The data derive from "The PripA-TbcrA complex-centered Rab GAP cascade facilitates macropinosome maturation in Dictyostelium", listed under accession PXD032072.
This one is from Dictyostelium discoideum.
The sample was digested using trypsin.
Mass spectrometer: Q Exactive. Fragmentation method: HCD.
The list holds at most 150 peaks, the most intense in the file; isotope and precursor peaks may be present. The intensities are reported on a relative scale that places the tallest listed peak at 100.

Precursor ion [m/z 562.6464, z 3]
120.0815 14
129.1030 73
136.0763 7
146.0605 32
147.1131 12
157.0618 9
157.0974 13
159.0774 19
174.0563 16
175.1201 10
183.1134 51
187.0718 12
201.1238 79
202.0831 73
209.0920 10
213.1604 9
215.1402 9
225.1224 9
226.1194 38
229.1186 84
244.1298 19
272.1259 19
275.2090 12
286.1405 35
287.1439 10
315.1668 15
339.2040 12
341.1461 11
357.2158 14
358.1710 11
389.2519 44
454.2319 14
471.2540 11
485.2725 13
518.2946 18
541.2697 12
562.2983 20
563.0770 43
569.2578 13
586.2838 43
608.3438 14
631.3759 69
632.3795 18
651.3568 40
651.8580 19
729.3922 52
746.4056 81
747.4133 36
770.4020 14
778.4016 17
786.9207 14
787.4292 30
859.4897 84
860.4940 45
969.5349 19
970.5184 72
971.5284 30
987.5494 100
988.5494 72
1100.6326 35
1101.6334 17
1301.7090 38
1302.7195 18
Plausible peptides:
- IDGVSNIQIDLENKK	99%
PTMs: none
Elemental formula: C72H124N20O26
Error: +10.5 ppm
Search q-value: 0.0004
Protein's organism: Dictyostelium discoideum
Precursor neutral mass: 1684.917 Da
Order not shown by the fragments: S5-N6
Peaks accounted for: y8 = 987.5494, y7 = 859.4897, b2 = 229.1186, y6 = 746.4056, a2 = 201.1238, internal SN = 202.0831, y1-H2O = 129.1030, y8-NH3 = 970.5184, y8 isotope = 988.5494, y5 = 631.3759, y7 isotope = 860.4940, y3 = 389.2519, b6 = 586.2838, y11++ = 651.3568, y11 = 1301.7090, internal GVS-H2O = 226.1194, y6 isotope = 747.4133, y9 = 1100.6326, b3 = 286.1405, y8-NH3 isotope = 971.5284, internal GVS = 244.1298, y8-H2O = 969.5349, y11++ isotope = 651.8580, internal DGV = 272.1259, y11 isotope = 1302.7195, y5 isotope = 632.3795, y4 = 518.2946, y9 isotope = 1101.6334, y14-NH3++ = 778.4016, internal SNI = 315.1668, b5-H2O = 454.2319, y14++ = 786.9207, b14++ = 770.4020, y8-H2O++ = 485.2725, b6-NH3 = 569.2578, internal GV = 157.0974, y2 = 275.2090, y1 = 147.1131, internal GVSN = 358.1710, b3 isotope = 287.1439